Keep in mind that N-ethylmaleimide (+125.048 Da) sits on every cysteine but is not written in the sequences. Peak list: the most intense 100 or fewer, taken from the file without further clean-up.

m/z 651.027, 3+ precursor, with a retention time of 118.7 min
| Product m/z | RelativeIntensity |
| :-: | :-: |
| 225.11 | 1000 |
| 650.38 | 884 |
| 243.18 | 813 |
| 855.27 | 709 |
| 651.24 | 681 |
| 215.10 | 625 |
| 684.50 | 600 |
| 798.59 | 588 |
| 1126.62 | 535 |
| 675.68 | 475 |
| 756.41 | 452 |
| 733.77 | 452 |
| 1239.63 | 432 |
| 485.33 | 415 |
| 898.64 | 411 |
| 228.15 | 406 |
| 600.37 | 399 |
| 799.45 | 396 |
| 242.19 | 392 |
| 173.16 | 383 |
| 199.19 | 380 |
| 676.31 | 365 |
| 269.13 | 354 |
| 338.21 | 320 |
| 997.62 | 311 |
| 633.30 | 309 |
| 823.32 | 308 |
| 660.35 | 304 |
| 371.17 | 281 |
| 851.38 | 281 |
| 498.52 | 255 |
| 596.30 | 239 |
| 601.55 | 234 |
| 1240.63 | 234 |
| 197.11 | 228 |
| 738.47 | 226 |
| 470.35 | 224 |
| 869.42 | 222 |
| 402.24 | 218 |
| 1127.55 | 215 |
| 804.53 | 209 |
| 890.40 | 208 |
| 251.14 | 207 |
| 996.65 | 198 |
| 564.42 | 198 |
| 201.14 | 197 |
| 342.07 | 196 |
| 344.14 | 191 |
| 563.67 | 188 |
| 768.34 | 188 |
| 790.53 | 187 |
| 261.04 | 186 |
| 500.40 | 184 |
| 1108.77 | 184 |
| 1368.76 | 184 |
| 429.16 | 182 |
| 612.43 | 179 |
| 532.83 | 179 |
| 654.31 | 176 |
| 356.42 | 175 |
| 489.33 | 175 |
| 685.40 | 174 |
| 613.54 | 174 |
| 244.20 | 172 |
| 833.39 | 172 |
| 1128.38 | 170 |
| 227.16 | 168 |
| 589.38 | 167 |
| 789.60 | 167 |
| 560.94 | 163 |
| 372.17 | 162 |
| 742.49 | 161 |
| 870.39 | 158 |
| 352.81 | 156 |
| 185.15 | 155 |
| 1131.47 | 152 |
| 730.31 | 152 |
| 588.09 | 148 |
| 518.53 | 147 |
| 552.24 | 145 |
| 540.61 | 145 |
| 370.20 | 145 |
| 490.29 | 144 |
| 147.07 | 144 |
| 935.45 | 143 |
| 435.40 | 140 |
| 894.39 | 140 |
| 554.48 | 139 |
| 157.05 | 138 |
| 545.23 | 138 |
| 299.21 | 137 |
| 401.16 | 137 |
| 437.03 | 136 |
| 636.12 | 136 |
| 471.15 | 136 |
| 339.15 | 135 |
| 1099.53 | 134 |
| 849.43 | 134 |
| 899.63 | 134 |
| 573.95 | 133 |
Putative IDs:
1) (ac)-ISLEVQLEQLRPFSHL, high, 85%
2) other, very low, 15%
PTMs: acetylation on the N-terminus | Elemental formula: C89H143N23O26 | Matched intensity: 41% | Cleavages seen: 11 of 15 | Observed mass: 1950.059 Da
Ions assigned: 215.10 [a2], 225.11 [b2-H2O], 243.18 [b2], 251.14 [y2-H2O], 269.13 [y2], 338.21 [b3-H2O or y3-H2O], 435.40 [y7(2+)], 485.33 [b4], 532.83 [b9-H2O(2+) or y13(3+)], 589.38 [b10-H2O(2+)], 600.37 [y5], 676.31 [b11(2+)], 684.50 [y11(2+)], 733.77 [y12(2+)], 738.47 [y6-H2O], 756.41 [y6], 789.60 [b13-H2O(2+) or y13-H2O(2+)], 798.59 [y13(2+) or b13(2+)], 855.27 [y14(2+)], 869.42 [y7], 870.39 [y7 isotope], 898.64 [y15(2+)], 997.62 [y8], 1126.62 [y9], 1127.55 [y9 isotope], 1239.63 [y10], 1240.63 [y10 isotope]

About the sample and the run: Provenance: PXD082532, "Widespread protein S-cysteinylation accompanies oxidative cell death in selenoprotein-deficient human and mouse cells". Species in the dataset: Homo sapiens and Mus musculus. In situ TCA precipitation, lysis with NEM thiol blocking, acetone re-precipitation, in-gel trypsin digestion; C18 nanoLC 130-min gradient, Orbitrap Fusion Lumos with FAIMS (-40/-55/-70 V), DDA with HCD and ion-trap MS2. Conditions of this sample: extract: in-gel tryptic digest. Digested with trypsin. Measured on Orbitrap Fusion Lumos (HCD). Low-resolution MS/MS; allow 0.5 m/z on fragment masses.